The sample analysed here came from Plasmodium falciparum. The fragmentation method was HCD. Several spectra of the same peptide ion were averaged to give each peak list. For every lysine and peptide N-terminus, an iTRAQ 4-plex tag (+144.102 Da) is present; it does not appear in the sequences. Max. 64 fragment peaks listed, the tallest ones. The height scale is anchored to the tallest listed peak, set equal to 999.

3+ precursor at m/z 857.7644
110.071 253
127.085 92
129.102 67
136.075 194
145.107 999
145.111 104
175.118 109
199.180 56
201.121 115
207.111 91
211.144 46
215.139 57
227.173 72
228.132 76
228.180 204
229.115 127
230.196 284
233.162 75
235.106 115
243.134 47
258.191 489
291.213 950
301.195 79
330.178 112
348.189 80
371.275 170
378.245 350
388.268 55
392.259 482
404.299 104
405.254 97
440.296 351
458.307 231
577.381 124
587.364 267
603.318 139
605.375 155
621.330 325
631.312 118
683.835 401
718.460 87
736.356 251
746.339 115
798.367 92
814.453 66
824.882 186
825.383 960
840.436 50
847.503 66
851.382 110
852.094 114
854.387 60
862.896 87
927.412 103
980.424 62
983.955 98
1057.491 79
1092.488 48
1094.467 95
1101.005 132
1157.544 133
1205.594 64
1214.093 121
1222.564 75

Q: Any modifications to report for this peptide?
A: No reportable modification.

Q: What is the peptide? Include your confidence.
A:
  LLSFIEENDKNEDDENSK, confident

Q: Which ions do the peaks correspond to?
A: 145.11 is whole tag; 201.12 is internal-LS; 207.11 is internal-SF-CO; 215.14 is internal-IE-CO; 230.20 is a1; 235.11 is internal-SF; 243.13 is internal-IE; 258.19 is b1; 291.21 is y1; 330.18 is internal-LSF-H2O; 348.19 is internal-LSF; 371.28 is b2; 378.25 is y2; 440.30 is b3-H2O; 458.31 is b3; 577.38 is a4; 587.36 is b4-H2O; 603.32 is y4-H2O; 605.38 is b4; 621.33 is y4; 631.31 is internal-ENDK; 683.84 is y9++; 718.46 is b5; 736.36 is y5; 798.37 is y11++; 847.50 is b6; 851.38 is y6; 862.90 is y12++; 927.41 is y13++; 980.42 is y7; 983.96 is y14++; 1057.49 is y15++; 1092.49 is y16-NH3++; 1094.47 is y8; 1101.01 is y16++; 1157.54 is y17++

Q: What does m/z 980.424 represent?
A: That's y7 at m/z 980.424, in other words the last 7 residues (EDDENSK), charge 1+.

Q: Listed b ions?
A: b1, b2, b3, b4, b5 and b6.

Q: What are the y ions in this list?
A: y1, y2, y4, y5, y6, y7, y8, y9, y11, y12, y13, y14, y15, y16 and y17.